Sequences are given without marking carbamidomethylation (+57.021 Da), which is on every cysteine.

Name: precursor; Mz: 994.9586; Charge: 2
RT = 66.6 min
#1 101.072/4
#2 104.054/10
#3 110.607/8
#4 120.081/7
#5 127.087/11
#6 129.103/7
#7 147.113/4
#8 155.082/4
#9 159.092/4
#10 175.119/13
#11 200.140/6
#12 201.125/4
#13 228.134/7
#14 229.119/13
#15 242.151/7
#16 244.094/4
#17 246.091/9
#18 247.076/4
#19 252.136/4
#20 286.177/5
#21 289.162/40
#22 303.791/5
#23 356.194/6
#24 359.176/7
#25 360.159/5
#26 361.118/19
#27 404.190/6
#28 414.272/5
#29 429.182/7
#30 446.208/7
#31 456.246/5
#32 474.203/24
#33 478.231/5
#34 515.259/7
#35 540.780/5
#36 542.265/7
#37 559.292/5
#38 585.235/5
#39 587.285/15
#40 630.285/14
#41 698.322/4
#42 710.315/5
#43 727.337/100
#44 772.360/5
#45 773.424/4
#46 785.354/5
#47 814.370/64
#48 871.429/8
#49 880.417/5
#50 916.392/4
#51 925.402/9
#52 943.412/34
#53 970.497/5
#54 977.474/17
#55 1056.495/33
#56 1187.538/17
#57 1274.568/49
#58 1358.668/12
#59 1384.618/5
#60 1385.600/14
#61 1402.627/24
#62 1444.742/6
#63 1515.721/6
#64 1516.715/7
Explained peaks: 175.119 [y1+] | 289.162 [y2+] | 404.190 [y3+] | 630.285 [y5+] | 727.337 [y6+] | 814.370 [y7+] | 943.412 [y8+] | 1056.495 [y9+] | 1187.538 [y10+] | 1274.568 [y11+] | 1402.627 [y12+] | 1515.721 [y13+] | 229.119 [b2+] | 360.159 [b3+] | 474.203 [b4+] | 587.285 [b5+] | 710.315 [y6-NH3+] | 925.402 [y8-H2O+] | 1384.618 [y12-H2O+] | 1385.600 [y12-NH3+] | 698.322 [b6-NH3+] | 785.354 [b7-NH3+] | 916.392 [b8-NH3+] | 201.125 [a2+] | 446.208 [a4+] | 559.292 [a5+] | 200.140 [int NL-CO] | 228.134 [int NL] | 242.151 [int LQ] | 246.091 [int MN] | 247.076 [int DM] | 356.194 [int NLQ] | 359.176 [int MNL] | 361.118 [int DMN] | 101.072 [Q immonium] | 104.054 [M immonium] | 1516.715 [y13+ M+1]
ID: IDMNLQSMLESPPEDNR - 99%
Modified residues: none
Theoretical neutral mass: 1987.8979 Da
Mass error: +2.4 ppm
Bonds covered: 14 of 16
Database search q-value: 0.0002

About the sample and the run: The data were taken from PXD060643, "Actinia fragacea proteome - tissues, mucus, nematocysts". Sample origin: Actinia fragacea. Experimental condition: extract: SDT buffer protein extract, trypsin digest. Proteins were digested with trypsin. Precursors were fragmented using HCD; instrument: Q Exactive HF.